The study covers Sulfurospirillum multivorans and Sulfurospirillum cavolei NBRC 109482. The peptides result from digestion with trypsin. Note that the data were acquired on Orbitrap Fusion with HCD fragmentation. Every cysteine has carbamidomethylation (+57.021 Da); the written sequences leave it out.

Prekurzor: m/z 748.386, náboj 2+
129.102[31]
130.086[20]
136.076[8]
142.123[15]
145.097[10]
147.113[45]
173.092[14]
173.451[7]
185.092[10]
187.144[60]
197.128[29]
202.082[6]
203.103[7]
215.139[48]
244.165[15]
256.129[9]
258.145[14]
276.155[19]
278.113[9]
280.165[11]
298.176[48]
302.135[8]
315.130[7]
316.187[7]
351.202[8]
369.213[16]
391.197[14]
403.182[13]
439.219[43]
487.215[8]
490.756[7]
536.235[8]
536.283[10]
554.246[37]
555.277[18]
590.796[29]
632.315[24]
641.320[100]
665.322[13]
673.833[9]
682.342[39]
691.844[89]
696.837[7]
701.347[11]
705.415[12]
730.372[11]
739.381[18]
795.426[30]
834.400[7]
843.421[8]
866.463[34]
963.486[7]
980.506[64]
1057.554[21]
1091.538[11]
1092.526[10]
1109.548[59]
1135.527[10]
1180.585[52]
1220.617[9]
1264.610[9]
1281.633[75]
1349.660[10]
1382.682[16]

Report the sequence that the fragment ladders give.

The 2+ precursor at m/z 748.386 corresponds to a neutral mass of 1494.757 Da.

With water plus a proton (19.018) as the starting point, the y ladder from the C-terminus reads:
y1 147.113: +128.095 = K
y2 276.155: +129.042 = E
y3 439.219: +163.064 = Y
y4 554.246: +115.027 = D
y5 682.342: +128.096 = K
y6 795.426: +113.084 = L/I
y7 866.463: +71.037 = A
y8 980.506: +114.043 = N
y9 1109.548: +129.042 = E
y10 1180.585: +71.037 = A
y11 1281.633: +101.048 = T
y12 1382.682: +101.049 = T
From the final y ion to the full peptide (MH+): 113.08 = L/I

The b series is read from the N-terminus and starts from a proton (1.007):
b2 215.139: +214.132 = a gap that may be L/I + T (this step gives no order)
b3 316.187: +101.048 = T
b ion 701.347: +385.160 = a gap that this step does not resolve
b ion 1057.554: +356.207 = a gap that this step does not resolve
b ion 1220.617: +163.063 = Y
b ion 1349.660: +129.043 = E
Interval from the last b ion to the full peptide (MH+ less H2O): 128.09 = K

Peptide match ITTAENALKDYEK; calc. mass 1494.757 Da. These steps cannot tell L from I.

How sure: 99%
Ions assigned: 129.10: y1-H2O, 130.09: y1-NH3, 136.08: immonium Y, 145.10: internal TA-CO, 147.11: y1, 173.09: internal TA, 185.09: internal TT-H2O, 187.14: a2, 197.13: b2-H2O, 203.10: internal TT, 215.14: b2, 258.15: y2-H2O, 276.16: y2, 298.18: b3-H2O, 302.14: internal TAE, 315.13: internal AEN, 316.19: b3, 369.21: b4-H2O, 403.18: internal TTAE, 439.22: y3, 490.76: y8 2+, 536.24: y4-H2O, 554.25: y4, 555.28: y9 2+, 590.80: y10 2+, 632.32: y11-H2O 2+, 641.32: y11 2+, 682.34: y5, 691.84: y12 2+, 701.35: b7, 739.38: parent-H2O 2+, 795.43: y6, 866.46: y7, 963.49: y8-NH3, 980.51: y8, 1057.55: b10, 1091.54: y9-H2O, 1092.53: y9-NH3, 1109.55: y9, 1180.59: y10, 1220.62: b11, 1264.61: y11-NH3, 1281.63: y11, 1349.66: b12, 1382.68: y12